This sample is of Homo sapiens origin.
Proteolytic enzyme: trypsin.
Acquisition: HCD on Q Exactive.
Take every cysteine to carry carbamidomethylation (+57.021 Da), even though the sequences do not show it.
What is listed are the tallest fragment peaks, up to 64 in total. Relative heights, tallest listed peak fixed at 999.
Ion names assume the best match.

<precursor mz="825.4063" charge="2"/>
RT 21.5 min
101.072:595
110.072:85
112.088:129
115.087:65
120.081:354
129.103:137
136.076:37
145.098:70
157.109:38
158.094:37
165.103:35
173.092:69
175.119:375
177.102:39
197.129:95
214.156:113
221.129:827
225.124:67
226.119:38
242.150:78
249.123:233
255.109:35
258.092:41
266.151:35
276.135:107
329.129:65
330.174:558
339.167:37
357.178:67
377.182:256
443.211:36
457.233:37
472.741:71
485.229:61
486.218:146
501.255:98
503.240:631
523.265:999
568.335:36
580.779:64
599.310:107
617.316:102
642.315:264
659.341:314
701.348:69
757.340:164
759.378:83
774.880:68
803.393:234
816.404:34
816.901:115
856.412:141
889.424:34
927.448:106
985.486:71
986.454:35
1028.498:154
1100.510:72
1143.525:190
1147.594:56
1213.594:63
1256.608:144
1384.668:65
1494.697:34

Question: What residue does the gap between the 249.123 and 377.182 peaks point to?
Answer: Spacing 128.059 -> glutamine (Q), residue mass 128.059.

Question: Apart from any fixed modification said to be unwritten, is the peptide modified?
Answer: No modifications to list.

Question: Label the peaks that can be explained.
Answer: 175.12 y1 | 503.24 y4 | 659.34 y5 | 472.74 y8²⁺ | 523.27 y9²⁺ | 580.78 y10²⁺ | 701.35 y12²⁺ | 774.88 y13²⁺ | 249.12 b2 | 377.18 b3 | 157.11 y1-H2O | 158.09 y1-NH3 | 485.23 y4-H2O | 486.22 y4-NH3 | 642.32 y5-NH3 | 757.34 y6-NH3 | 856.41 y7-NH3 | 927.45 y8-NH3 | 1028.50 y9-NH3 | 1143.53 y10-NH3 | 1256.61 y11-NH3 | 1384.67 y12-NH3 | 221.13 a2 | 816.40 p-H2O²⁺ | 816.90 p-NH3²⁺ | 145.10 int TA-CO | 173.09 int TA | 214.16 int QL-CO | 242.15 int QL | 258.09 int PC | 276.14 int FQ | 329.13 int PCA | 357.18 int QLD | 101.07 Q immonium | 112.09 R-NH3 immonium | 120.08 F immonium

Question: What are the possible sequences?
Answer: TFQLDTAVDRPCAR
Posterior probability: 0.99

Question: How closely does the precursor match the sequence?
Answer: The mass error is -0.7 ppm, as the calculated m/z is 825.4068.